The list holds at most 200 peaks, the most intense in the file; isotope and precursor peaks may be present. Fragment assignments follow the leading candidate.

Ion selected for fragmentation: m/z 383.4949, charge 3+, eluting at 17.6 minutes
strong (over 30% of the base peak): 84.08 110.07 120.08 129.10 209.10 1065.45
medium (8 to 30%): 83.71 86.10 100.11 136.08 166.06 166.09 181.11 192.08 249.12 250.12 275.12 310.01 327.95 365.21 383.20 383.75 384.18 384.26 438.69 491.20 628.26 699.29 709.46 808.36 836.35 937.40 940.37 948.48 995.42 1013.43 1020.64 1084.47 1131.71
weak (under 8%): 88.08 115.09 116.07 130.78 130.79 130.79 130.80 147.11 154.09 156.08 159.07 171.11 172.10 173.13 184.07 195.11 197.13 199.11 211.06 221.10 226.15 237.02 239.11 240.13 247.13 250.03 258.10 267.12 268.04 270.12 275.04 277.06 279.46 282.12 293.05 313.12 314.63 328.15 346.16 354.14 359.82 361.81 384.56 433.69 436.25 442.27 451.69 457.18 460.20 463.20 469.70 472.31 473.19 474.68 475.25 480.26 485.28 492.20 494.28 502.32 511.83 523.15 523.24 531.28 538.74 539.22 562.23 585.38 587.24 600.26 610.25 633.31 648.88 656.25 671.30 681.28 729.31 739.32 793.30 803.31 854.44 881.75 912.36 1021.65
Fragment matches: imm H 110.07; imm F 120.08; b2 209.10; a7 808.36; y8-CH4SO 1013.43; b7 836.35; internal-HHTD 491.20; b6 699.29; y2-CH4SO 249.12; y7 940.37; y1 166.09; a2 181.11; b3-H2O 328.15; a6 671.30; b3 346.16; internal-HTD 354.14; y8+++ 359.82; b5 562.23; y2 313.12; y4-CH4SO 523.24; y4 587.24; y6-CH4SO 739.32; y8++ 539.22; y6 803.31; b6-H2O 681.28; internal-HHTD isotope 492.20
Candidates:
* AHHTDHHM(+15.99)F, 99%
PTMs: oxidation on M8; Theoretical neutral mass: 1147.4618 Da; Matched intensity: 38%; Bond coverage: 7 of 8; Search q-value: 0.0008; Protein's organism: Homo sapiens

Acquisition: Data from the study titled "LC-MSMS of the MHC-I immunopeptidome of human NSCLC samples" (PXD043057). The biological material was derived from Homo sapiens. Prep note: protease digestion skipped. Run on orbitrap.